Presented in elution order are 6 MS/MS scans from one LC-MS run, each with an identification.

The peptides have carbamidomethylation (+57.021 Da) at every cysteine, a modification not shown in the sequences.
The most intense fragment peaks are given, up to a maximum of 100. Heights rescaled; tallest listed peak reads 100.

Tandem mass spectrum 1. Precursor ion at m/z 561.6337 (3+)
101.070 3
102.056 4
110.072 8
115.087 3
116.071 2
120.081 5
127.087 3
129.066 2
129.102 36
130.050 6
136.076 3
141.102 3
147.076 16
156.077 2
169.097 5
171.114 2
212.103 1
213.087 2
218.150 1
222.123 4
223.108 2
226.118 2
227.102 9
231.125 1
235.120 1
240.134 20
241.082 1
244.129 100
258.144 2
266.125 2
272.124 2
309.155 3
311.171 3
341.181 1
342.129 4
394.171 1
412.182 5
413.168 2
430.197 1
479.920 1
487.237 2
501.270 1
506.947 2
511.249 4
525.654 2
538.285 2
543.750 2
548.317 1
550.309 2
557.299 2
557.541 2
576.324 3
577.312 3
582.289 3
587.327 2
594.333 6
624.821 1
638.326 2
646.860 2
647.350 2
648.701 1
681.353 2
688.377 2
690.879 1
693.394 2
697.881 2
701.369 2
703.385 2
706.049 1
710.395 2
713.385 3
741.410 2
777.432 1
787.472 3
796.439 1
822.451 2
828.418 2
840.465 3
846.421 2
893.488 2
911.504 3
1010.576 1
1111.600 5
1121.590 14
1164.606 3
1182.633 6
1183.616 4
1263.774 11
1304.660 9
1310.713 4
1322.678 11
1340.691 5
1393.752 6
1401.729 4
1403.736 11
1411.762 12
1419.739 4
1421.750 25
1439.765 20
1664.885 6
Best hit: EKGDVAFVKHQTVPQ (confidence 99%)
Elemental formula: C75H119N21O23 | Mass error: +0.3 ppm | Protein's organism: Homo sapiens
Peak labels:
- Q immonium, 101.070
- a1+, 102.056
- H immonium, 110.072
- F immonium, 120.081
- y1-H2O+, 129.066
- y1-NH3+, 130.050
- y1+, 147.076
- int(VA), 171.114
- y2-H2O+, 226.118
- y2-NH3+, 227.102
- b2-H2O+, 240.134
- y2+, 244.129
- b2+, 258.144
- int(HQ), 266.125
- int(GDV), 272.124
- b4-H2O+, 412.182
- b4-NH3+, 413.168
- b4+, 430.197
- b5-H2O+, 511.249
- b6-H2O+, 582.289
- y13++, 713.385
- y14++, 777.432
- b8-H2O+, 828.418
- b8+, 846.421
- b10+, 1111.600
- b12-H2O+, 1322.678
- b12+, 1340.691
- a13+, 1411.762
- b13-H2O+, 1421.750
- b13+, 1439.765

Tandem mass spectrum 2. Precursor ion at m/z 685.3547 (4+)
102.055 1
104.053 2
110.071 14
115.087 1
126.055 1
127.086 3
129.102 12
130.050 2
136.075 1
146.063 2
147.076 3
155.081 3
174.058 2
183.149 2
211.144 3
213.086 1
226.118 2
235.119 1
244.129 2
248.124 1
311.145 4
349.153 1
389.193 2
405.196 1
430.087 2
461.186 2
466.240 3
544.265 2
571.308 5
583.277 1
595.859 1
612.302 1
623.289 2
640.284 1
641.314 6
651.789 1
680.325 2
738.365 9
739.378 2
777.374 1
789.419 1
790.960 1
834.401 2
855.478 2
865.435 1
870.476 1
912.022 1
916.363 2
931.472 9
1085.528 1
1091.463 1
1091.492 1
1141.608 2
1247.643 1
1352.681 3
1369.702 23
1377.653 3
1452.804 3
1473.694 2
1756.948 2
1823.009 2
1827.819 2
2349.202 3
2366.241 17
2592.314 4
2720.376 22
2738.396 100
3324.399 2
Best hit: [+42.0106]-SDKPDMAEIEKFDKSKLKKTETQ (confidence 90%)
Elemental formula: C118H196N30O42S | Mass error: +1.9 ppm | Protein's organism: Homo sapiens
Peak labels:
- a1+, 102.055
- M immonium, 104.053
- b1+, 130.050
- y1+, 147.076
- y2+, 248.124
- y4-NH3+, 461.186
- y10++, 595.859
- y20+++, 789.419
- y13++, 790.960
- y14++, 855.478
- y15++, 912.022
- b8+, 916.363
- y21++, 1247.643
- precursor++, 1369.702
- y12+, 1452.804
- y15+, 1823.009
- y20-NH3+, 2349.202
- y20+, 2366.241
- b22+, 2592.314
- precursor+, 2738.396

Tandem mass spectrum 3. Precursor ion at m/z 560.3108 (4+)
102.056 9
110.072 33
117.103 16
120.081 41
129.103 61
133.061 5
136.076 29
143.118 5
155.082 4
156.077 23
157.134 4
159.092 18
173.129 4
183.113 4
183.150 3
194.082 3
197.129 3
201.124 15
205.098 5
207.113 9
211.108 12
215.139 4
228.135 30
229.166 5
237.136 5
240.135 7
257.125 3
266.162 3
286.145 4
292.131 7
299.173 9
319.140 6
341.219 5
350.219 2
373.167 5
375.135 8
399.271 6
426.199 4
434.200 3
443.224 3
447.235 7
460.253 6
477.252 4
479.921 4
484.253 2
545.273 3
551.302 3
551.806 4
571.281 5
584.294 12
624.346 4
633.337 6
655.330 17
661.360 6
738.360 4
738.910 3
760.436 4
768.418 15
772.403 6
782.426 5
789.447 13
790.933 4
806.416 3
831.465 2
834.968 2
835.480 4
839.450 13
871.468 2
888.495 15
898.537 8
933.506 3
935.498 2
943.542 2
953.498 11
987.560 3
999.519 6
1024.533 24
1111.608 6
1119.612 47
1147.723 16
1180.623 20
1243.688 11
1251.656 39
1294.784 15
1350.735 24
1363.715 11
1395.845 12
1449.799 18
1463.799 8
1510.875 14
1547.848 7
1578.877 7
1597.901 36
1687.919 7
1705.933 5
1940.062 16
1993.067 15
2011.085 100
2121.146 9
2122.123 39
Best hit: VQAAYQKVVAGVANALAHKYH (confidence 99%)
Elemental formula: C102H160N30O27 | Mass error: +3.2 ppm | Protein's organism: Homo sapiens
Peak labels:
- H immonium, 110.072
- Y immonium, 136.076
- y1+, 156.077
- b2-NH3+, 211.108
- b2+, 228.135
- int(ANA), 257.125
- int(HK), 266.162
- int(YQ), 292.131
- b3+, 299.173
- y2+, 319.140
- int(QAAY), 434.200
- y3+, 447.235
- y8++, 477.252
- y4+, 584.294
- y5+, 655.330
- y6+, 768.418
- b7-NH3+, 772.403
- y15++, 789.447
- y7+, 839.450
- b8-NH3+, 871.468
- b8+, 888.495
- y8+, 953.498
- b9+, 987.560
- y9+, 1024.533
- precursor++, 1119.612
- y11+, 1180.623
- y12+, 1251.656
- y13+, 1350.735
- y14+, 1449.799
- y16+, 1705.933
- y18+, 1940.062
- y19+, 2011.085
- y20-NH3+, 2122.123

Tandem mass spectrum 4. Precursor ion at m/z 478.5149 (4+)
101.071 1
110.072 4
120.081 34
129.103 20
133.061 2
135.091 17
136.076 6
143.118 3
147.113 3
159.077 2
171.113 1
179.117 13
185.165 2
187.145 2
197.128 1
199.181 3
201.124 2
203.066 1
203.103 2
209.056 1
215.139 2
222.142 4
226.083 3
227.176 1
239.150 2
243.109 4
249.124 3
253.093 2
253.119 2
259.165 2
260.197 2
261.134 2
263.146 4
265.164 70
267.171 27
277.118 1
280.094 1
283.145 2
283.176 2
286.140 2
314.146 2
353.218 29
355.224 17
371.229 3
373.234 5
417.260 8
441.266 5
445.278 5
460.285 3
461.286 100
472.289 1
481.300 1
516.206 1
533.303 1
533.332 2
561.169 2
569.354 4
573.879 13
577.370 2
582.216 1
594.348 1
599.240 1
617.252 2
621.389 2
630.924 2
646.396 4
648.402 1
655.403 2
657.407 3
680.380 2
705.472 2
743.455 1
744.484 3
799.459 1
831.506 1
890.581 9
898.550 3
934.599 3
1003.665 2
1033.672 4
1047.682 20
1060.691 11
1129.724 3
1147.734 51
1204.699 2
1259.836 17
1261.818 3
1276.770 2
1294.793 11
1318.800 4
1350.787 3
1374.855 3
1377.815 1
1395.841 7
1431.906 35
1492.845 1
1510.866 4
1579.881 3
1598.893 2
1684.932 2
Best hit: NQASDTFSGIGKKFGLLK (confidence 99%)
Elemental formula: C86H139N23O26 | Mass error: +2.3 ppm | Protein's organism: Homo sapiens
Peak labels:
- Q immonium, 101.071
- F immonium, 120.081
- y1-H2O+, 129.103
- y1+, 147.113
- y3++, 187.145
- b2-NH3+, 226.083
- b2+, 243.109
- y2+, 260.197
- b3+, 314.146
- int(GKKF), 461.286
- b5+, 516.206
- y15+++, 533.303
- y5+, 577.370
- b6-H2O+, 599.240
- b6+, 617.252
- y6+, 705.472
- y15++, 799.459
- y8+, 890.581
- y9+, 1003.665
- y10+, 1060.691
- y11-H2O+, 1129.724
- y11+, 1147.734
- y12-H2O+, 1276.770
- y12+, 1294.793
- y13-H2O+, 1377.815
- y13+, 1395.841
- y14-H2O+, 1492.845
- y14+, 1510.866
- y15-H2O+, 1579.881

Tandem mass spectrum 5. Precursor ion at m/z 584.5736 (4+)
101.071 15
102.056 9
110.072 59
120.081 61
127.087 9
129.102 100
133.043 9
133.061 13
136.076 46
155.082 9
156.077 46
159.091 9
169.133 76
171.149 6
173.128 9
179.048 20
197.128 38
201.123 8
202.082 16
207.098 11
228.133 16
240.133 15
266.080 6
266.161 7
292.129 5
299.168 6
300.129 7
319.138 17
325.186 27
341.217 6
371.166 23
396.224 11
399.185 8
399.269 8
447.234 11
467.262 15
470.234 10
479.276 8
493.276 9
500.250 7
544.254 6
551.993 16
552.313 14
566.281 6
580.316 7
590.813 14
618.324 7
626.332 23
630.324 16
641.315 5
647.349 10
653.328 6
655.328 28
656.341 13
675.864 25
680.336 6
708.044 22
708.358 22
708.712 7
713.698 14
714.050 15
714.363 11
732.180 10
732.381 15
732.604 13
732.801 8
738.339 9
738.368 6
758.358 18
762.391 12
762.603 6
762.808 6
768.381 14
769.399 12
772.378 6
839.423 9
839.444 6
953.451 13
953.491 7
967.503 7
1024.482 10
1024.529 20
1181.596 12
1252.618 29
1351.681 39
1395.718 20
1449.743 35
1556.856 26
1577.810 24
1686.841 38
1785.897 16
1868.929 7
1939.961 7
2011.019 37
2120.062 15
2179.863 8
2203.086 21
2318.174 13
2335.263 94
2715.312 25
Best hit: PVQAAYQKVVAGVANALAHKYH (confidence 99%)
Elemental formula: C107H167N31O28 | Mass error: +2.4 ppm | Protein's organism: Homo sapiens
Peak labels:
- Q immonium, 101.071
- H immonium, 110.072
- Y immonium, 136.076
- y1+, 156.077
- a2+, 169.133
- b2+, 197.128
- int(VAG), 228.133
- y2+, 319.138
- b3+, 325.186
- b4+, 396.224
- y3+, 447.234
- b5+, 467.262
- b9++, 493.276
- y4-H2O+, 566.281
- precursor-NH3++++, 580.316
- y11++, 590.813
- y12++, 626.332
- b6+, 630.324
- y18+++, 647.349
- y5+, 655.328
- y13++, 675.864
- y7+, 839.444
- y8+, 953.491
- y9+, 1024.529
- precursor+, 2335.263

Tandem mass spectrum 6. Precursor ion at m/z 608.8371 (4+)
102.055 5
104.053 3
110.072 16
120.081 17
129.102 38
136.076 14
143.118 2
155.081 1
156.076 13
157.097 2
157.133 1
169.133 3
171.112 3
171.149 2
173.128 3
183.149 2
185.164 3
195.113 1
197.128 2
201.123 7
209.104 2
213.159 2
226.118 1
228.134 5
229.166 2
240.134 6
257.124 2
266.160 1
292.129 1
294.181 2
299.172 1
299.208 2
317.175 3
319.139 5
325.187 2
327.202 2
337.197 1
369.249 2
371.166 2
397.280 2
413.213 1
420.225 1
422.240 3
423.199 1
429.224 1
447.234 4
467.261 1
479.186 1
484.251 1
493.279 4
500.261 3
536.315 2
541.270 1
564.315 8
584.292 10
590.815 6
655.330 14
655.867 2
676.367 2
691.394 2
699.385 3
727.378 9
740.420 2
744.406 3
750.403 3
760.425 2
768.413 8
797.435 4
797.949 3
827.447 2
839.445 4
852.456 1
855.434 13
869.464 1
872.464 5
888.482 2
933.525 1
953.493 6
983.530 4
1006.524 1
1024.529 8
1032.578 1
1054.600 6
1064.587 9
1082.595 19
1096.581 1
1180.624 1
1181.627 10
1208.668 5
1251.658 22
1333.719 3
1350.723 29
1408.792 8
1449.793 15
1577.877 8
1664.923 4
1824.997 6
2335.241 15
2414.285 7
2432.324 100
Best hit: PPVQAAYQKVVAGVANALAHKYH (confidence 99%)
Elemental formula: C112H174N32O29 | Mass error: +2.8 ppm | Protein's organism: Homo sapiens
Peak labels:
- H immonium, 110.072
- int(GV-CO), 129.102
- Y immonium, 136.076
- int(VA-CO), 143.118
- y1+, 156.076
- int(GV), 157.097
- int(PV-CO), 169.133
- int(VA), 171.112
- b2+, 195.113
- int(PV), 197.128
- int(AH), 209.104
- int(VQ), 228.134
- int(ANA), 257.124
- int(HK), 266.160
- int(YQ), 292.129
- b3+, 294.181
- int(VQA), 299.172
- y2+, 319.139
- int(PVQ), 325.187
- int(VVAG), 327.202
- int(AHK), 337.197
- y7++, 420.225
- b4+, 422.240
- y3-H2O+, 429.224
- y3+, 447.234
- int(PVQAA), 467.261
- b5+, 493.279
- int(AHKY), 500.261
- a6+, 536.315
- b6+, 564.315
- y4+, 584.292
- y11++, 590.815
- y5+, 655.330
- a7+, 699.385
- b7+, 727.378
- b15++, 740.420
- y6+, 768.413
- b16++, 797.435
- y7+, 839.445
- b8+, 855.434
- y8+, 953.493
- b9+, 983.530
- y9+, 1024.529
- a10+, 1054.600
- b10-H2O+, 1064.587
- b10+, 1082.595
- y11+, 1180.624
- y12+, 1251.658
- y13+, 1350.723
- b14+, 1408.792
- y14+, 1449.793
- y15+, 1577.877
- b17+, 1664.923
- y22+, 2335.241
- precursor+, 2432.324

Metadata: This sample is of Homo sapiens origin. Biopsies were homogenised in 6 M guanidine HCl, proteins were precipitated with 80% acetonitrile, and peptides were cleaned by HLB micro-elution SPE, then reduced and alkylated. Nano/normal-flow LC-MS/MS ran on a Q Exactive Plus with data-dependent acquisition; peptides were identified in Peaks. Experimental condition: material: jejunum biopsy tissue; extract: peptides, guanidine HCl homogenate, acetonitrile precipitation, HLB solid phase extraction, reduced and alkylated. Data were acquired on peptides that had not been treated with a protease.